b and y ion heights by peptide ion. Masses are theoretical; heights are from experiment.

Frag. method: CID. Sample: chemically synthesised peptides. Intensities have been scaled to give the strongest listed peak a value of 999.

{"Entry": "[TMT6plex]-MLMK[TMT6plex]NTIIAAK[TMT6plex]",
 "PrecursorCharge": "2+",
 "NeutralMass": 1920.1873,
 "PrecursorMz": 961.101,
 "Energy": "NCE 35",
 "ms2": [[361.211, 240, "b1"], [376.276, 589, "y1"], [447.313, 619, "y2"], [474.295, 200, "b2"], [518.350, 779, "y3"], [538.822, 20, "b5^2"], [589.346, 150, "b6^2"], [605.335, 130, "b3"], [631.434, 669, "y4"], [645.888, 440, "b7^2"], [658.937, 140, "y8^2"], [702.430, 689, "b8^2"], [724.457, 260, "y9^2"], [737.948, 310, "b9^2"], [744.518, 330, "y5"], [773.467, 370, "b10^2"], [780.999, 519, "y10^2"], [845.566, 320, "y6"], [962.593, 20, "b4"], [1076.636, 330, "b5"], [1177.684, 310, "b6"], [1290.768, 809, "b7"], [1316.867, 290, "y8"], [1403.852, 999, "b8"], [1447.907, 210, "y9"], [1474.889, 490, "b9"], [1545.926, 480, "b10"], [1560.991, 160, "y10"]]}

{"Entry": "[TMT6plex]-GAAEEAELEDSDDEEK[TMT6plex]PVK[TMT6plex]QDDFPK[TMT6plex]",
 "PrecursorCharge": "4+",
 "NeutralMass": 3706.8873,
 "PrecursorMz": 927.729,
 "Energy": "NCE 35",
 "ms2": [[287.192, 10, "b1"], [358.229, 20, "b2"], [376.276, 150, "y1"], [429.266, 20, "b3"], [473.328, 150, "y2"], [558.308, 70, "b4"], [620.397, 410, "y3"], [630.387, 230, "y10^3"], [668.387, 70, "y7^2"], [673.401, 100, "y11^3"], [687.351, 80, "b5"], [716.415, 569, "y12^3"], [717.922, 20, "y8^2"], [735.424, 160, "y4"], [754.758, 390, "y13^3"], [758.388, 50, "b6"], [766.448, 230, "y9^2"], [793.100, 20, "y14^3"], [822.111, 609, "y15^3"], [850.451, 40, "y5"], [860.453, 80, "y16^3"], [887.431, 120, "b7"], [903.467, 30, "y17^3"], [941.162, 10, "y18^3"], [945.077, 30, "y10^2"], [953.489, 50, "b20^3"], [978.509, 70, "y6"], [984.176, 20, "y19^3"], [991.831, 609, "b21^3"], [1000.515, 40, "b8"], [1007.855, 60, "y20^3"], [1009.598, 40, "y11^2"], [1030.173, 999, "b22^3"], [1050.869, 50, "y21^3"], [1074.119, 50, "y12^2"], [1079.196, 100, "b23^3"], [1089.010, 170, "b16^2"], [1093.884, 20, "y22^3"], [1111.547, 20, "b24^3"], [1117.562, 50, "y23^3"], [1129.557, 50, "b9"], [1131.633, 40, "y13^2"], [1187.071, 50, "b18^2"], [1189.146, 30, "y14^2"], [1232.662, 20, "y15^2"], [1244.584, 180, "b10"], [1290.176, 30, "y16^2"], [1331.616, 20, "b11"], [1354.697, 20, "y17^2"], [1411.239, 20, "y18^2"], [1446.643, 120, "b12"], [1531.888, 10, "y9"], [1544.756, 30, "b22^2"], [1561.670, 110, "b13"], [1819.755, 40, "b15"]]}

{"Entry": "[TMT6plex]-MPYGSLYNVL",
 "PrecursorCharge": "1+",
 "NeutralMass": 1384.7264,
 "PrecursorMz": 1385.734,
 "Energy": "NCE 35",
 "ms2": [[621.327, 70, "b3"], [678.348, 60, "b4"], [765.380, 190, "b5"], [878.464, 280, "b6"], [1025.530, 370, "y9"], [1041.528, 360, "b7"], [1155.571, 759, "b8"], [1254.639, 999, "b9"]]}

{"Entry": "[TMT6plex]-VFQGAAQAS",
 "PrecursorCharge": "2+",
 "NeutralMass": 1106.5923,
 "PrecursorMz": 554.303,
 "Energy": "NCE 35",
 "ms2": [[177.087, 167, "y2"], [305.146, 333, "y3"], [376.183, 333, "y4"], [476.307, 500, "b2"], [504.241, 500, "y6"], [604.366, 333, "b3"], [632.300, 333, "y7"], [661.387, 333, "b4"], [732.424, 999, "b5"], [779.368, 167, "y8"], [803.461, 832, "b6"], [931.520, 999, "b7"]]}

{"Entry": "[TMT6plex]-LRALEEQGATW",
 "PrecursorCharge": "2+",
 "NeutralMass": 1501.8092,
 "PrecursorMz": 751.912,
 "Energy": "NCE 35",
 "ms2": [[306.145, 130, "y2"], [406.763, 70, "b5^2"], [471.285, 150, "b6^2"], [499.355, 30, "b2"], [535.314, 220, "b7^2"], [562.262, 30, "y5"], [563.825, 200, "b8^2"], [570.393, 70, "b3"], [599.343, 779, "b9^2"], [649.867, 999, "b10^2"], [683.477, 110, "b4"], [691.305, 30, "y6"], [812.519, 210, "b5"], [820.347, 10, "y7"], [933.431, 10, "y8"], [941.562, 170, "b6"], [1069.620, 100, "b7"], [1126.642, 70, "b8"], [1197.679, 230, "b9"], [1298.727, 50, "b10"]]}

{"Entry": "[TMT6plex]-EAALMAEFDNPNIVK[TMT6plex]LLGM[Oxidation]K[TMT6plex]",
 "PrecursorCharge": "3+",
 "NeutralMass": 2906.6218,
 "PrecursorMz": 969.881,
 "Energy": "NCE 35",
 "ms2": [[359.213, 110, "b1"], [376.276, 200, "y1"], [430.250, 110, "b2"], [501.287, 220, "b3"], [523.311, 20, "y2"], [580.333, 170, "y3"], [582.383, 70, "y6^2"], [614.371, 320, "b4"], [631.917, 40, "y7^2"], [688.459, 30, "y8^2"], [693.417, 100, "y4"], [745.412, 240, "b5"], [794.007, 310, "y10^2"], [806.501, 200, "y5"], [816.449, 190, "b6"], [851.029, 999, "y11^2"], [908.542, 100, "y12^2"], [945.491, 290, "b7"], [982.076, 150, "y13^2"], [1046.597, 170, "y14^2"], [1051.571, 250, "b15^2"], [1082.116, 330, "y15^2"], [1092.560, 90, "b8"], [1108.114, 420, "b16^2"], [1147.636, 360, "y16^2"], [1163.759, 120, "y6"], [1164.656, 490, "b17^2"], [1193.166, 100, "b18^2"], [1204.178, 230, "y17^2"], [1207.587, 669, "b9"], [1239.697, 170, "y18^2"], [1262.827, 80, "y7"], [1266.684, 100, "b19^2"], [1275.215, 230, "y19^2"], [1321.630, 230, "b10"], [1375.911, 519, "y8"], [1489.954, 20, "y9"], [1532.725, 30, "b12"], [1587.007, 20, "y10"], [1645.809, 30, "b13"], [1744.878, 50, "b14"]]}

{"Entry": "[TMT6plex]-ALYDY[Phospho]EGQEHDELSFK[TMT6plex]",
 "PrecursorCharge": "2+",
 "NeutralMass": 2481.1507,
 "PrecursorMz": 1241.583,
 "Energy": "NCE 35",
 "ms2": [[376.276, 120, "y1"], [414.291, 120, "b2"], [523.344, 150, "y2"], [577.355, 120, "b3"], [610.376, 270, "y3"], [692.382, 999, "b4"], [709.859, 10, "y10^2"], [723.460, 210, "y4"], [815.835, 20, "b11^2"], [852.503, 629, "y5"], [880.356, 30, "b12^2"], [895.895, 10, "y12^2"], [935.411, 130, "b5"], [936.898, 40, "b13^2"], [967.530, 240, "y6"], [1034.941, 50, "y14^2"], [1064.454, 360, "b6"], [1091.483, 110, "y15^2"], [1104.589, 410, "y7"], [1121.475, 110, "b7"], [1233.631, 20, "y8"], [1249.534, 90, "b8"], [1361.690, 60, "y9"], [1378.577, 250, "b9"], [1418.711, 420, "y10"], [1515.635, 120, "b10"], [1547.754, 80, "y11"], [1630.662, 490, "b11"], [1759.705, 120, "b12"], [1790.784, 390, "y12"], [1872.789, 130, "b13"], [1905.811, 80, "y13"], [1959.821, 10, "b14"]]}

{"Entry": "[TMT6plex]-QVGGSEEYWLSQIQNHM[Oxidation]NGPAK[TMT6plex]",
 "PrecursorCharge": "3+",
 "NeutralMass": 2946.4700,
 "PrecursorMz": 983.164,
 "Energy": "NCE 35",
 "ms2": [[358.229, 200, "b1"], [376.276, 999, "y1"], [447.313, 300, "y2"], [457.297, 200, "b2"], [500.266, 100, "y7^2"], [514.319, 100, "b3"], [544.366, 300, "y3"], [571.340, 200, "b4"], [601.387, 899, "y4"], [621.317, 100, "y9^2"], [658.372, 200, "b5"], [677.859, 200, "y10^2"], [715.430, 699, "y5"], [741.888, 100, "y11^2"], [785.404, 400, "y12^2"], [787.415, 300, "b6"], [841.946, 200, "y13^2"], [862.465, 400, "y6"], [916.457, 799, "b7"], [934.986, 500, "y14^2"], [999.524, 200, "y7"], [1016.517, 300, "y15^2"], [1043.513, 699, "b16^2"], [1079.521, 999, "b8"], [1081.039, 599, "y16^2"], [1113.567, 500, "y8"], [1117.031, 300, "b17^2"], [1145.560, 100, "y17^2"], [1174.052, 200, "b18^2"], [1189.076, 699, "y18^2"], [1202.563, 500, "b19^2"], [1217.587, 100, "y19^2"], [1241.626, 300, "y9"], [1246.097, 200, "y20^2"], [1265.600, 500, "b9"], [1286.608, 500, "b21^2"], [1295.631, 300, "y21^2"], [1354.710, 200, "y10"], [1378.684, 599, "b10"], [1465.716, 200, "b11"], [1593.775, 200, "b12"], [1706.859, 200, "b13"]]}

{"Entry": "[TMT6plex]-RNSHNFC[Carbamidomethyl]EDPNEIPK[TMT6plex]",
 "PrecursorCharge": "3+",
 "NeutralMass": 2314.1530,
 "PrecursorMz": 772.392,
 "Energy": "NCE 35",
 "ms2": [[376.276, 42, "y1"], [419.728, 14, "b5^2"], [463.779, 14, "y6^2"], [473.328, 208, "y2"], [493.262, 14, "b6^2"], [573.277, 14, "b7^2"], [586.413, 42, "y3"], [587.346, 28, "b3"], [637.799, 42, "b8^2"], [665.829, 69, "y9^2"], [695.312, 999, "b9^2"], [715.455, 55, "y4"], [724.405, 111, "b4"], [739.363, 55, "y10^2"], [743.838, 55, "b10^2"], [800.860, 14, "b11^2"], [829.498, 14, "y5"], [864.914, 83, "y12^2"], [908.430, 14, "y13^2"], [921.923, 97, "b13^2"], [926.551, 305, "y6"], [970.450, 14, "b14^2"], [985.517, 14, "b6"], [1389.617, 42, "b9"]]}

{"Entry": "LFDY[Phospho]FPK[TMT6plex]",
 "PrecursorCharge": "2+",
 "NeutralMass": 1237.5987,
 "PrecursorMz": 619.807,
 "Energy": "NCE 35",
 "ms2": [[261.160, 40, "b2"], [376.276, 290, "y1"], [473.328, 999, "y2"], [489.730, 120, "y5^2"], [563.265, 150, "y6^2"], [766.285, 390, "b5"], [863.427, 150, "y4"], [978.453, 190, "y5"]]}

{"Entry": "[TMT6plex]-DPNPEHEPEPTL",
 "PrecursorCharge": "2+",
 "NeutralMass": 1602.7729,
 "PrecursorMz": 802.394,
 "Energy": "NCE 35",
 "ms2": [[330.202, 310, "y3"], [345.197, 320, "b1"], [459.245, 10, "y4"], [460.227, 60, "b6^2"], [524.748, 260, "b7^2"], [556.298, 450, "y5"], [573.275, 60, "b8^2"], [637.796, 579, "b9^2"], [653.346, 20, "b4"], [685.340, 50, "y6"], [686.323, 80, "b10^2"], [736.846, 140, "b11^2"], [782.388, 180, "b5"], [822.399, 70, "y7"], [919.447, 300, "b6"], [1048.495, 999, "y9"], [1145.542, 10, "b8"], [1259.590, 270, "y11"], [1274.585, 190, "b9"]]}